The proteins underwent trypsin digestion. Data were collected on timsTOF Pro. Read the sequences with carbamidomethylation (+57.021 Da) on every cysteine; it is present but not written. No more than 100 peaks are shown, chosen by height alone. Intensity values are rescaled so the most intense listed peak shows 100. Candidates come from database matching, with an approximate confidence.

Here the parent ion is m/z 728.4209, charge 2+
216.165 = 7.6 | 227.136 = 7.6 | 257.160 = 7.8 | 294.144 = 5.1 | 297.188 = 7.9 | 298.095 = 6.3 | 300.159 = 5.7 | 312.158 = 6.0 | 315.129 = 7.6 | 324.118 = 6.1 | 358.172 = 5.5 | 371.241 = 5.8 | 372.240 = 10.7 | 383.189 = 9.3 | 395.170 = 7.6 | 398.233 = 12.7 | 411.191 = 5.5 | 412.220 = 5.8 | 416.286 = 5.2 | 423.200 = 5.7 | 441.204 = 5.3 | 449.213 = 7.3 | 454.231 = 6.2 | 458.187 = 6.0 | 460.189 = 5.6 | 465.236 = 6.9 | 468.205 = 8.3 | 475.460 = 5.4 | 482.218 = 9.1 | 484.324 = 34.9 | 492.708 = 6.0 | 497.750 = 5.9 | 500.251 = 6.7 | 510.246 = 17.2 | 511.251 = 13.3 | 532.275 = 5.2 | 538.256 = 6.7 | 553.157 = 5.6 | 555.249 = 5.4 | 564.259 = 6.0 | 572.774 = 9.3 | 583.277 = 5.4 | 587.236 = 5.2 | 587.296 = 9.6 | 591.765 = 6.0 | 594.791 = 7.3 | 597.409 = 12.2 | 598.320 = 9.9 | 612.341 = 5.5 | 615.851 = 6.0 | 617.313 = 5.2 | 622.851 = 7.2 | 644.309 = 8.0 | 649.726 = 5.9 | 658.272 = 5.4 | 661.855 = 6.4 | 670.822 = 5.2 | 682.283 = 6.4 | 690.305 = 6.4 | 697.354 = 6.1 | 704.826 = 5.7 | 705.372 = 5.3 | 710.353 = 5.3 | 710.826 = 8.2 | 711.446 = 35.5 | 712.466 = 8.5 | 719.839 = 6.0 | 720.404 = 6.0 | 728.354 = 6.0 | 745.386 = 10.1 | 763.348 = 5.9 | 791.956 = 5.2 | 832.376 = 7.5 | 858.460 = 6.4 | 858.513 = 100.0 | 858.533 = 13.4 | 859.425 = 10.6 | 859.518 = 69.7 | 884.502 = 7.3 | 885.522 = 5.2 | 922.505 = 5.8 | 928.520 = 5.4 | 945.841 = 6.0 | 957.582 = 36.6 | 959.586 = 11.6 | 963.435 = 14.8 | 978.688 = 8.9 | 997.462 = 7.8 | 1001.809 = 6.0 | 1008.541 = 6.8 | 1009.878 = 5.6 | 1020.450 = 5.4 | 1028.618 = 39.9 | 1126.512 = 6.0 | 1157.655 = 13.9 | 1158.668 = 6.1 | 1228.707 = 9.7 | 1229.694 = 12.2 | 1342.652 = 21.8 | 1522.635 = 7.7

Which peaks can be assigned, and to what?
371.241 y3, 484.324 y4, 597.409 y5, 711.446 y6, 858.513 y7, 957.582 y8, 1028.618 y9, 1157.655 y10, 1228.707 y11, 598.320 b6, 745.386 b7, 859.425 b8, 257.160 y2-NH3, 411.191 b4-NH3, 482.218 b5-NH3, 315.129 NAE internal, 859.518 y7 isotope, 1158.668 y10 isotope

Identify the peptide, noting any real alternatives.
{"LNAEAVFNLLPVR": "confident"}

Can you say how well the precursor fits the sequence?
The expected m/z is 728.4196, making the error +1.9 ppm.

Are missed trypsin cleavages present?
No missed cleavages.

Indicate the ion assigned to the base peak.
You are looking at y7 at m/z 858.513, which corresponds to the last 7 residues (FNLLPVR), charge 1+.